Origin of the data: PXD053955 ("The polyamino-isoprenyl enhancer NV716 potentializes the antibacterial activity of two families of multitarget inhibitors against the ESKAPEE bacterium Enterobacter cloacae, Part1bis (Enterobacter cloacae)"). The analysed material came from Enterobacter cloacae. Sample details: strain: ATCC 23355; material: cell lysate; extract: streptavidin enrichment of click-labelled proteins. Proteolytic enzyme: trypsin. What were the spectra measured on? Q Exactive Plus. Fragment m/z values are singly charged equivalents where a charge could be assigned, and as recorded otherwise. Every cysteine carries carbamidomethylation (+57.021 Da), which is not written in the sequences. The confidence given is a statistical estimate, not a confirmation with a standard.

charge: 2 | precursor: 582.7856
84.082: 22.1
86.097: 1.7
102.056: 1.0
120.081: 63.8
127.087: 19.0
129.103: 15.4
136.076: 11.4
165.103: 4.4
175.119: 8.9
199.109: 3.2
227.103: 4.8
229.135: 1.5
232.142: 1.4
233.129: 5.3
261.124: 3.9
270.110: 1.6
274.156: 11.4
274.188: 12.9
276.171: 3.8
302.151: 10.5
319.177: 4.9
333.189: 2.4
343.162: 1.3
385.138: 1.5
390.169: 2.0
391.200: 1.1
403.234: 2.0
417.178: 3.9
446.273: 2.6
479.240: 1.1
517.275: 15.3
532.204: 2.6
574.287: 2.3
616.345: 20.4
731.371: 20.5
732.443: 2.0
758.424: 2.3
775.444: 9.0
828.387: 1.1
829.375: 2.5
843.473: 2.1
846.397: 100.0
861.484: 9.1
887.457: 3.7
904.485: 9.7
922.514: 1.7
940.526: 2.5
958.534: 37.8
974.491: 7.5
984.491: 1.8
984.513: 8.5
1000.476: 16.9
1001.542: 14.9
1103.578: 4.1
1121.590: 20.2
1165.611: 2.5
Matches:
1. FK[Carbamyl]DDVNEVR (70%)
2. [Carbamyl]-FKDDVNEVR (15%)
Peak assignments for the leading candidate: 846.397: y7, 120.081: imm(F), 731.371: y6, 616.345: y5, 1000.476: y8-NH3, 517.275: y4, 274.188: y2, 302.151: b2-NH3, 175.119: y1, 319.177: b2, 417.178: b3-NH3, 532.204: b4-NH3, 829.375: y7-NH3, 403.234: y3, 343.162: int(VNE), 828.387: y7-H2O, 102.056: imm(E)